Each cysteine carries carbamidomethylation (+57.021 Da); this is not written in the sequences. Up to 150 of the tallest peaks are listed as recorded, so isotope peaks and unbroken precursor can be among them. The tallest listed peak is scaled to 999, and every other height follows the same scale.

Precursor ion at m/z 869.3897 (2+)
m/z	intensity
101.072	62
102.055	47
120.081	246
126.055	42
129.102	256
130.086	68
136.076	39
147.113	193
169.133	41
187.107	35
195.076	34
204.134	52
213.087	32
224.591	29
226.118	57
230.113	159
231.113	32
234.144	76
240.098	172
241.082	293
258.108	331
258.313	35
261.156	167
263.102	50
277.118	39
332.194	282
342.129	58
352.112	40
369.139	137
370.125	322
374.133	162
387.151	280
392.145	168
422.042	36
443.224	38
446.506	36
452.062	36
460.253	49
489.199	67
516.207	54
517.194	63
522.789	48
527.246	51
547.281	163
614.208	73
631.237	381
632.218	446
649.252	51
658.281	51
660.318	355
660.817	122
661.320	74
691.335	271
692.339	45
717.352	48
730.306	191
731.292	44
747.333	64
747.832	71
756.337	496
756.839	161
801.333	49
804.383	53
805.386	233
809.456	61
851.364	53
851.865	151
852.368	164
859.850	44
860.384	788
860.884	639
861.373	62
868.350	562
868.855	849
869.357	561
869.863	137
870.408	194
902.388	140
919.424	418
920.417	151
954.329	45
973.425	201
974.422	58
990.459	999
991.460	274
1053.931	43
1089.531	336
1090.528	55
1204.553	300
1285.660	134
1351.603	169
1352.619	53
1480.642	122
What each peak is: y1 +K at 147.113, y2 +N at 261.156, y3 +A at 332.194, y4 +Q at 460.253, y5 +S at 547.281, y7 +GS at 691.335, y8 +N at 805.386, y9 +N at 919.424, y10 +A at 990.459, y11 +V at 1089.531, y12 +D at 1204.553, y13 +F at 1351.603, y14 +E at 1480.642, b2 +QE at 258.108, b3 +E at 387.151, b5 +FD at 649.252, y1-18 at 129.102, y1-17 at 130.086, y4-17 at 443.224, y9-17 at 902.388, y10-17 at 973.425, b2-18 at 240.098, b2-17 at 241.082, b3-18 at 369.139, b3-17 at 370.125, b4-18 at 516.207, b4-17 at 517.194, b5-18 at 631.237, b5-17 at 632.218, b6-18 at 730.306, b6-17 at 731.292, b7-18 at 801.333, a1 at 101.072, a2 at 230.113, precursor-18(2+) at 860.384, internal FD at 263.102, internal EF at 277.118, internal EFD-18 at 374.133, internal EFD at 392.145, immonium E at 102.055, immonium F at 120.081, y7+i at 692.339, precursor-18(2+)+i at 860.884, y10-17+i at 974.422, y10+i at 991.460, y11+i at 1090.528
Top candidate: QEEFDVANNGSSQANK
Estimated probability: 99%
Modified residues: none
Elemental formula: C70H108N22O30
Monoisotopic mass: 1736.7602 Da
Precursor mass error: +2.7 ppm
Cleavages seen: 13 of 15
Protein: Tripeptidyl-peptidase 2 (TPP2, P29144)
Residues whose order the peaks leave open: Q1-E2, G10-S11

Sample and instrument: Sample source (organism): Homo sapiens. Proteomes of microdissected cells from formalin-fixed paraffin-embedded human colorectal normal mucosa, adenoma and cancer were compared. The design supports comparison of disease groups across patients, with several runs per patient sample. Recorded for this sample: material: colorectal tissue, microdissected cells (FFPE); clinical group: normal mucosa. Protease: trypsin. Fragmented by HCD.